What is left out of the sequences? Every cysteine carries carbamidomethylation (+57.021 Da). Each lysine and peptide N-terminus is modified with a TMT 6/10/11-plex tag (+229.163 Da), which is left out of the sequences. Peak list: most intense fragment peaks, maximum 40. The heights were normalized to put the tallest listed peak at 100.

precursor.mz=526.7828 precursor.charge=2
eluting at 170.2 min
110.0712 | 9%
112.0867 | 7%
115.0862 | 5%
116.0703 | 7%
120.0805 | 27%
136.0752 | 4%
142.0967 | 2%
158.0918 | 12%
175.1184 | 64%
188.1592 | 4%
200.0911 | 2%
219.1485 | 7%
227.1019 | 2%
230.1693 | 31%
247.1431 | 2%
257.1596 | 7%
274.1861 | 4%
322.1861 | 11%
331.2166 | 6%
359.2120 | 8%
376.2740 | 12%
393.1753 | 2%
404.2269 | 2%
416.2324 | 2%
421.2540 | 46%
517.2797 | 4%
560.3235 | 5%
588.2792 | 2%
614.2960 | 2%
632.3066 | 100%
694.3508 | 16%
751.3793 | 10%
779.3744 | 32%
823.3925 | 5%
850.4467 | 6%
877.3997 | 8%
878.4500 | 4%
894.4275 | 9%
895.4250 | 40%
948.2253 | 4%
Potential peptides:
* EGTDFVR	0.99
Modified residues: only the fixed ones | Molecular formula: C43[13C]4H74N11[15N]O15 | Monoisotopic mass: 1051.5501 Da | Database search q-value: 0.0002 | Source protein: UDP-arabinopyranose mutase (EZY11, A2PZC2) | Organism: Chlamydomonas reinhardtii
What each peak is:
632.3066 → b4
175.1184 → y1
421.2540 → y3
779.3744 → b5
230.1693 → intact tag
120.0805 → imm F
694.3508 → y6
158.0918 → y1-NH3
751.3793 → a5
359.2120 → b1
219.1485 → internal-FV-CO
112.0867 → imm R-NH3
257.1596 → y2-NH3
331.2166 → a1
850.4467 → a6
274.1861 → y2
517.2797 → b3
878.4500 → b6
404.2269 → y3-NH3
247.1431 → internal-FV
416.2324 → b2
614.2960 → b4-H2O

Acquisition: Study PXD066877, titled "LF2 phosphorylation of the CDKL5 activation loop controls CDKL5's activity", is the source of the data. Sample organism: Chlamydomonas reinhardtii. Recorded for this sample: method: TMT 6-plex, Q Exactive Plus. Digestion of the proteins employed trypsin. Fragmented using HCD.